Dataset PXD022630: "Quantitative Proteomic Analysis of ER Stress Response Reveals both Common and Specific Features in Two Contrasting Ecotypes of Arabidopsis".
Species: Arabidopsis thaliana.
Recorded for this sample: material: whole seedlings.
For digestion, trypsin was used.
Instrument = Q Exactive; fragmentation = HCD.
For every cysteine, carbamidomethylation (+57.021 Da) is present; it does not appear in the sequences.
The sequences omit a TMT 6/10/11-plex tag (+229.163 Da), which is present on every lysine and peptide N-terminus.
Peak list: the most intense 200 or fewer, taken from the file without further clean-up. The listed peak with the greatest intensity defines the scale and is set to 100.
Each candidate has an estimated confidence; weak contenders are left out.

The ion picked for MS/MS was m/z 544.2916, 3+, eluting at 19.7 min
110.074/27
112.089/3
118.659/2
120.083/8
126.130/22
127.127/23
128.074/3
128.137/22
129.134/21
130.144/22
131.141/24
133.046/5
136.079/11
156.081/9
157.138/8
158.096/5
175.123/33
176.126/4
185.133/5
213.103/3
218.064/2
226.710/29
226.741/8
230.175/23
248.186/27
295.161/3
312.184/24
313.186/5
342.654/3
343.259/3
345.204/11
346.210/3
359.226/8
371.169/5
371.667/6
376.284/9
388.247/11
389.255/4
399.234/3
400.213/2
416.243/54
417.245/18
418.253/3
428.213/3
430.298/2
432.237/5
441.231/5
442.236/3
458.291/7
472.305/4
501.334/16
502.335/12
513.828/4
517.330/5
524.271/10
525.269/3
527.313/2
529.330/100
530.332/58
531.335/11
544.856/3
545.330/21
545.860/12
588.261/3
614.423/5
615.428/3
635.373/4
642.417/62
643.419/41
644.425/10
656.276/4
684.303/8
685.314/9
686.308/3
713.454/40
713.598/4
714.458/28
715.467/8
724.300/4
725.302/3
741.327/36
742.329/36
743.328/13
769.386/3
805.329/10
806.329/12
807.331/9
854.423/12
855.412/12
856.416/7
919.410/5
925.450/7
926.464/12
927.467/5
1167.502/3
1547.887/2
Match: DALIALGCM[+15.9949]EHR (0.99)
Molecular formula: C65[13C]4H116N19[15N]O21S2; Calculated mass: 1629.8170 Da; Error: +22.0 ppm; Share of listed intensity explained: 72%; Cleavages seen: 9 of 11; Observed mass: 1629.853 Da; Stretches of unproven order: G7-M9
Fragment assignments: 110.074 -> imm. H, 112.089 -> imm. R-NH3, 126.130 -> tag reporter, 127.127 -> tag reporter, 128.137 -> tag reporter, 129.134 -> tag reporter, 130.144 -> tag reporter, 131.141 -> tag reporter, 133.046 -> imm. C(cam), 157.138 -> int(AL-CO), 158.096 -> y1-NH3, 175.123 -> y1, 176.126 -> y1 isotope, 185.133 -> int(AL), 218.064 -> int(GC), 230.175 -> tag ion, 295.161 -> y2-NH3, 312.184 -> y2, 313.186 -> y2 isotope, 345.204 -> b1, 346.210 -> b1 isotope, 388.247 -> a2, 389.255 -> a2 isotope, 416.243 -> b2, 417.245 -> b2 isotope, 418.253 -> b2 2nd isotope, 441.231 -> y3, 442.236 -> y3 isotope, 501.334 -> a3, 524.271 -> y4-CH4SO, 525.269 -> y4-CH4SO isotope, 529.330 -> b3, 530.332 -> b3 isotope, 531.335 -> b3 2nd isotope, 614.423 -> a4, 615.428 -> a4 isotope, 642.417 -> b4, 643.419 -> b4 isotope, 644.425 -> b4 2nd isotope, 684.303 -> y5-CH4SO, 713.454 -> b5, 714.458 -> b5 isotope, 715.467 -> b5 2nd isotope, 741.327 -> y6-CH4SO, 805.329 -> y6, 854.423 -> y7-CH4SO, 855.412 -> y7-CH4SO isotope, 856.416 -> y7-CH4SO 2nd isotope, 925.450 -> y8-CH4SO